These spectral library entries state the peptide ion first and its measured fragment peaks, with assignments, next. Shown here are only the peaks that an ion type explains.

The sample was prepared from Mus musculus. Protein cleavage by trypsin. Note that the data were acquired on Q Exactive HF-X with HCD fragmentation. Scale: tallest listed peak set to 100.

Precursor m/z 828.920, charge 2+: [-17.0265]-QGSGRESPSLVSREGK
129.102 | 10 y1-H2O
186.123 | 3 y2-H2O
452.187 | 4 b5-NH3
469.215 | 5 b5
559.278 | 3 y5-NH3
576.312 | 4 y5
598.261 | 7 b6
662.835 | 7 b13++
663.336 | 8 b13++ iso1
675.384 | 5 y6
685.288 | 4 b7
727.354 | 11 b14++
755.871 | 4 b15++
819.916 | 48 parent-H2O++
820.408 | 100 parent-NH3++
972.548 | 5 y9
982.450 | 4 b10
1059.582 | 7 y10
1081.524 | 8 b11
1188.603 | 4 y11
Est. probability: 99%